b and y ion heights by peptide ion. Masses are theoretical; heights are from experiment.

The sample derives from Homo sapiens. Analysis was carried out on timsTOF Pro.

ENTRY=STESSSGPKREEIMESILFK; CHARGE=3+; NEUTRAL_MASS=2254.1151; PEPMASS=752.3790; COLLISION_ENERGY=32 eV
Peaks
294.181   41 "y(2)"
318.130   33 "b(3)"
405.162   35 "b(4)"
407.265   83 "y(3)"
492.194   16 "b(5)"
579.226   40 "b(6)"
638.294   38 "b(12) 2+"
697.871   48 "y(11) 2+"
736.424   58 "y(6)"
824.878   62 "b(15) 2+"
838.956   100 "y(14) 2+"
867.464   36 "y(7)"
868.394   65 "b(16) 2+"
882.472   33 "y(15) 2+"
924.936   42 "b(17) 2+"
925.988   69 "y(16) 2+"
969.504   73 "y(17) 2+"
981.478   47 "b(18) 2+"
1017.496   35 "b(10)"
1034.025   75 "y(18) 2+"
1055.012   50 "b(19) 2+"
//

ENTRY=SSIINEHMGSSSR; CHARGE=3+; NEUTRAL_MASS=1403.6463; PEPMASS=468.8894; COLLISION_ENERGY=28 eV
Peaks
288.155   52 "b(3)"
381.172   69 "y(7) 2+"
436.215   55 "y(4)"
445.693   34 "y(8) 2+"
493.237   100 "y(5)"
502.714   34 "y(9) 2+"
559.256   41 "y(10) 2+"
615.798   59 "y(11) 2+"
624.277   75 "y(6)"
644.325   29 "b(6)"
659.314   34 "y(12) 2+"
761.336   60 "y(7)"
890.378   39 "y(8)"
1004.421   66 "y(9)"
1117.505   23 "y(10)"
//

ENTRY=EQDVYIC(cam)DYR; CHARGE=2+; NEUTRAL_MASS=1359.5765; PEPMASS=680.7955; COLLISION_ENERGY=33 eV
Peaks
258.108   29 "b(2)"
338.182   20 "y(2)"
373.135   20 "b(3)"
472.204   34 "b(4)"
889.387   100 "y(6)"
988.456   46 "y(7)"
1103.483   17 "y(8)"
1231.541   43 "y(9)"
//

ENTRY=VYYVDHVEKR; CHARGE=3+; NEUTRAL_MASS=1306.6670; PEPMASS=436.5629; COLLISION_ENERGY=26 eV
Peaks
303.214   91 "y(2)"
432.257   100 "y(3)"
523.275   88 "y(8) 2+"
531.325   72 "y(4)"
668.384   52 "y(5)"
777.357   50 "b(6)"
783.411   78 "y(6)"
882.479   49 "y(7)"
1045.542   64 "y(8)"
//

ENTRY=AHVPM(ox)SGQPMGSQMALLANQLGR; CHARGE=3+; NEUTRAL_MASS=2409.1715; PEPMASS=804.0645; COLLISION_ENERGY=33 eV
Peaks
308.172   29 "b(3)"
345.224   30 "y(3)"
348.660   4 "b(7) 2+"
412.690   70 "b(8) 2+"
442.769   40 "y(8) 2+"
461.216   47 "b(9) 2+"
473.283   21 "y(4)"
478.288   26 "y(9) 2+"
526.736   38 "b(10) 2+"
552.260   26 "b(5)"
555.247   35 "b(11) 2+"
587.326   98 "y(5)"
598.763   21 "b(12) 2+"
639.292   36 "b(6)"
651.353   11 "y(12) 2+"
658.363   53 "y(6)"
662.792   28 "b(13) 2+"
696.313   21 "b(7)"
728.312   24 "b(14) 2+"
763.831   100 "b(15) 2+"
771.447   43 "y(7)"
793.911   29 "y(15) 2+"
820.373   48 "b(16) 2+"
824.372   66 "b(8)"
876.915   49 "b(17) 2+"
884.531   52 "y(8)"
886.451   47 "y(17) 2+"
912.434   40 "b(18) 2+"
929.967   18 "y(18) 2+"
955.568   51 "y(9)"
1003.484   37 "y(19) 2+"
1052.011   46 "y(20) 2+"
1052.465   38 "b(10)"
1086.609   19 "y(10)"
1109.487   23 "b(11)"
1214.667   32 "y(11)"
1324.577   26 "b(13)"
//